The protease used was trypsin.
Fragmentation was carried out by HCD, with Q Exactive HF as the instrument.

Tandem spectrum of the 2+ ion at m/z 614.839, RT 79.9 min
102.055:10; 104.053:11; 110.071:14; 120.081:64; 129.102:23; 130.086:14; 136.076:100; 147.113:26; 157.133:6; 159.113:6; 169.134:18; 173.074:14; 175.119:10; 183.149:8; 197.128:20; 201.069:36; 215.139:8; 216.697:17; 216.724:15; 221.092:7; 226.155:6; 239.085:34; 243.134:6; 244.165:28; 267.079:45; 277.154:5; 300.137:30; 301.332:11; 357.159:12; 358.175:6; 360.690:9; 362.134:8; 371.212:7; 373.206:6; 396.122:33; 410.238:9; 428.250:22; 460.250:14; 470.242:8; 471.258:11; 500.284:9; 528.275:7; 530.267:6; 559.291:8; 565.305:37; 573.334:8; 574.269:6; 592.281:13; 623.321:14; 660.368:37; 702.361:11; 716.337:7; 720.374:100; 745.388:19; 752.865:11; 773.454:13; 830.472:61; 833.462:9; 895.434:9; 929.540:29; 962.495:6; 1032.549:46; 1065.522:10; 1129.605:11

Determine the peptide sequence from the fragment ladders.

Since the precursor at m/z 614.839 has charge 2+, its neutral mass is 1227.663 Da.

y series, reading in from the C-terminus, initial value water plus a proton (19.018):
y1 175.119: +156.101 = R
y ion 460.250: +285.131 = perhaps E + R, or V + W (order unknown)
y ion 573.334: +113.084 = L/I
y ion 660.368: +87.034 = S
y ion 773.454: +113.086 = L/I
y ion 830.472: +57.018 = G
y ion 929.540: +99.068 = V
y ion 1032.549: +103.009 = C
y ion 1129.605: +97.056 = P
Subtract the last y ion from the whole peptide (MH+): 99.07 = V

For the b series, read from the N-terminus and start from a proton (1.007):
b2 197.128: +196.121 = perhaps P + V (order unknown)
b3 300.137: +103.009 = C

Putting the steps together: VPCVGLSL[gap 285.131]R. This is not a full sequence. I and L are not distinguished.

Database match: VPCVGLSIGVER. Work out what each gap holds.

- GVE: calculated 285.132, observed 285.131
Calculated mass 1227.665 Da; observed 1227.663 Da.

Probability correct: 99%
Peak assignments: {"y8": 830.472, "y10": 1032.549, "y11^2": 565.305, "y6": 660.368, "b3": 300.137, "y9": 929.540, "b2": 197.128, "a2": 169.134, "y4": 460.250, "y7": 773.454, "int. PCVG": 357.159, "y11": 1129.605, "immonium E": 102.055, "y1": 175.119, "y5": 573.334, "int. PCVGL": 470.242}
Looks chimeric with: YCELPPYLCK, 2+, precursor 614.79. Ions: y1 147.113, b2 267.079, b3 396.122, y5 623.321, y6 720.374, y7 833.462, y8 962.495